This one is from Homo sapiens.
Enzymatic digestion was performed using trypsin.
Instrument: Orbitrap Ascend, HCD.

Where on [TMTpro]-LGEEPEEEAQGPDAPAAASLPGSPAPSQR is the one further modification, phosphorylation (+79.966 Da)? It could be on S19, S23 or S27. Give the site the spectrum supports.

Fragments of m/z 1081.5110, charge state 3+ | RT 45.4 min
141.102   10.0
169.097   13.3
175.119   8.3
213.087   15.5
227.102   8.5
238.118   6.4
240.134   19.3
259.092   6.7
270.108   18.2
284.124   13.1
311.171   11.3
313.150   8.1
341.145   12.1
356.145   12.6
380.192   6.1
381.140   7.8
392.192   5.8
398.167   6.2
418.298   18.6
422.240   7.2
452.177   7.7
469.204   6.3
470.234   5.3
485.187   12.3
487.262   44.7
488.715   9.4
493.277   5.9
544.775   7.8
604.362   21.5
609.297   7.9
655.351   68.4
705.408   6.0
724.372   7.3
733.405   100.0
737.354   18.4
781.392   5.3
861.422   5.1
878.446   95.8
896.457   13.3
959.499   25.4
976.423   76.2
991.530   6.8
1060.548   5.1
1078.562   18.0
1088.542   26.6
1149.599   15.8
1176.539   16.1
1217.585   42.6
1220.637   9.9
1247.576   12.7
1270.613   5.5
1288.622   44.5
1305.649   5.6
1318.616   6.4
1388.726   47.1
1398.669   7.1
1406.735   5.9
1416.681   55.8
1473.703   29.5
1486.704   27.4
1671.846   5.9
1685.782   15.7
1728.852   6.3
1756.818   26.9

Assigned site S23: [TMTpro]-LGEEPEEEAQGPDAPAAASLPGS[Phospho]PAPSQR. The site that agrees with y9^2 at 488.715 and y9 at 976.423 is S23 and not S19. S23 fits y4 at 487.262 and y6 at 655.351; the alternative, S27, fails to.

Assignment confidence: 99%
Interpreted peaks: 175.12 (y1) | 487.26 (y4) | 655.35 (y6) | 976.42 (y9) | 488.72 (y9^2) | 1176.54 (y11) | 1247.58 (y12) | 1318.62 (y13) | 1486.70 (y15) | 418.30 (b1) | 604.36 (b3) | 733.41 (b4) | 959.50 (b6) | 1088.54 (b7) | 1217.59 (b8) | 1288.62 (b9) | 1416.68 (b10) | 1473.70 (b11) | 1685.78 (b13) | 1756.82 (b14) | 470.23 (y4-17) | 724.37 (y7-98) | 781.39 (y8-98) | 878.45 (y9-98) | 991.53 (y10-98) | 1078.56 (y11-98) | 1149.60 (y12-98) | 1220.64 (y13-98) | 1388.73 (y15-98) | 1671.85 (y18-98) | 1728.85 (y19-98) | 1270.61 (b9-18) | 1398.67 (b10-18) | 705.41 (a4) | 1060.55 (a7) | 141.10 (int(AP-28)) | 169.10 (int(AP)) | 213.09 (int(PD)) | 227.10 (int(EP)) | 240.13 (int(APA)) | 259.09 (int(EE)) | 270.11 (int(GPD)) | 284.12 (int(PDA)) | 311.17 (int(APAA)) | 313.15 (int(PSQ)) | 341.15 (int(GPDA)) | 356.15 (int(EEP)) | 398.17 (int(QGPD)) | 485.19 (int(EEPE))